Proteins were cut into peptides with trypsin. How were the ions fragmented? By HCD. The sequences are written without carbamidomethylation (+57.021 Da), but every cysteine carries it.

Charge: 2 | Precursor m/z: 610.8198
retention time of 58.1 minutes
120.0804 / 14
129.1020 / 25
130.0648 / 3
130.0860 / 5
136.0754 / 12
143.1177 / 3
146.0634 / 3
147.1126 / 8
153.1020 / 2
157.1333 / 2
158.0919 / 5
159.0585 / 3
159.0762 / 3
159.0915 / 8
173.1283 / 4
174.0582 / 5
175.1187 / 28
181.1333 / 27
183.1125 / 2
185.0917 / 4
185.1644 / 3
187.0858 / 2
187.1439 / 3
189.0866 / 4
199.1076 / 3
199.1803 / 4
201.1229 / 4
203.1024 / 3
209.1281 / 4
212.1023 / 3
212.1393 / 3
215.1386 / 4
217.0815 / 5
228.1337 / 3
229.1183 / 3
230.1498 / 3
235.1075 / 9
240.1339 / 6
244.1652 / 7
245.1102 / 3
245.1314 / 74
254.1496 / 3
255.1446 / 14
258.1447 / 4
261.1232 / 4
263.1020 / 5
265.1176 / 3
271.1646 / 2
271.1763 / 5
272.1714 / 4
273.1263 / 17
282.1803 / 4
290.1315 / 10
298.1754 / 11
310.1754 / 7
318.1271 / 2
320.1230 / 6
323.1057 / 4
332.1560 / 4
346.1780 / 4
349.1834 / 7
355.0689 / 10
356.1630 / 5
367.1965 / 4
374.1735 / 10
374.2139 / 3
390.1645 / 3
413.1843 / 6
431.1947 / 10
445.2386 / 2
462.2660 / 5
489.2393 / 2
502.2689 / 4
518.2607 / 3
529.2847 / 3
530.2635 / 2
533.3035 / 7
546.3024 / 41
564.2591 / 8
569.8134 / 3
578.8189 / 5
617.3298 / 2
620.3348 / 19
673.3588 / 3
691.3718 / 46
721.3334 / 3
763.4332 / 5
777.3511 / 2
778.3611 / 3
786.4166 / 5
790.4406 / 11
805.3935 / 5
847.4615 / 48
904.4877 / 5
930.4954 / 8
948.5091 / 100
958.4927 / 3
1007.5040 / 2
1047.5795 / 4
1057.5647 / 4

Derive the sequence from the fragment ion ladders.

With a charge of 2+, the precursor at m/z 610.8198 amounts to 1219.625 Da as a neutral molecule.

We read the y series from the C-terminus, starting from water plus a proton (19.018):
y1 175.1187: +156.1009 = R
y3 349.1834: +174.0647 = a mass that would fit S + S
y4 462.2660: +113.0826 = L/I
y5 533.3035: +71.0375 = A
y6 620.3348: +87.0313 = S
y7 691.3718: +71.0370 = A
y8 790.4406: +99.0688 = V
y9 847.4615: +57.0209 = G
y10 948.5091: +101.0476 = T
y11 1047.5795: +99.0704 = V
MH+ minus the last y ion: 173.05 = M with the terminal +42.01

b series, read from the N-terminus, beginning at a proton (1.007):
b1 174.0582: +173.0509 = M with the terminal +42.01
b2 273.1263: +99.0681 = V
b3 374.1735: +101.0472 = T
b4 431.1947: +57.0212 = G
b5 530.2635: +99.0688 = V

Result: (+42.01)-MVTGVASAL<gap 174.0647>R, incomplete where a mass is shown. Mass does not tell L from I, so L stands for either.

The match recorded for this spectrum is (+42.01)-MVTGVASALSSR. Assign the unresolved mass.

SS weighs 174.064, for the gap of 174.0647.
The whole peptide comes to 1219.623 Da, against 1219.625 measured.

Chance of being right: 0.99
Assigned peaks: 175.12 y(1), 349.18 y(3), 462.27 y(4), 533.30 y(5), 620.33 y(6), 691.37 y(7), 790.44 y(8), 847.46 y(9), 948.51 y(10), 1047.58 y(11), 174.06 b(1), 273.13 b(2), 374.17 b(3), 431.19 b(4), 530.26 b(5), 158.09 y(1)-NH3, 332.16 y(3)-NH3, 445.24 y(4)-NH3, 673.36 y(7)-H2O, 930.50 y(10)-H2O, 356.16 b(3)-H2O, 413.18 b(4)-H2O, 146.06 a(1), 245.13 a(2), 346.18 a(3), 502.27 a(5), 159.08 int. TG, 173.13 int. VT-CO, 183.11 int. VT-H2O, 201.12 int. VT, 228.13 int. GVA, 240.13 int. VTG-H2O, 258.14 int. VTG